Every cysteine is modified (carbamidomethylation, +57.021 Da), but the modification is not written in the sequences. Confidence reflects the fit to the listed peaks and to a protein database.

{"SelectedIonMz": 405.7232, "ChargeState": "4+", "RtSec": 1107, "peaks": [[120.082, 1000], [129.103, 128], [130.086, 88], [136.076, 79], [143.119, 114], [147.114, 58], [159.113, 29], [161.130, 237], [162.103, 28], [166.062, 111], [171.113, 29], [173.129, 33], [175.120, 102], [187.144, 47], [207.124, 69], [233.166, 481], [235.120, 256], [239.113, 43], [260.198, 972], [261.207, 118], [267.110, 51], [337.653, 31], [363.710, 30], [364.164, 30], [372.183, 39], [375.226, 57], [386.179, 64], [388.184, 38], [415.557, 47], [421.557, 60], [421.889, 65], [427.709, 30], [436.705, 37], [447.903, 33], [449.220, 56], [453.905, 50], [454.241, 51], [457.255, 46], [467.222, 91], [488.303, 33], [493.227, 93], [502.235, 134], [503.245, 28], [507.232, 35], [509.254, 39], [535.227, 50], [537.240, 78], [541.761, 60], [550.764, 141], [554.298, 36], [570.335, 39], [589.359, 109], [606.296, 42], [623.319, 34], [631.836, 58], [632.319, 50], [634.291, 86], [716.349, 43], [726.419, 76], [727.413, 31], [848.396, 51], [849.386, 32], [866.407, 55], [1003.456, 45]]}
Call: unknown

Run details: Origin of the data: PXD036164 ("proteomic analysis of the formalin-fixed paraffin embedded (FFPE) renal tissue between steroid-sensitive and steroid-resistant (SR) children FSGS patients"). Taxonomy: Homo sapiens. The protease here was trypsin. Fragmentation: HCD; instrument: Q Exactive HF.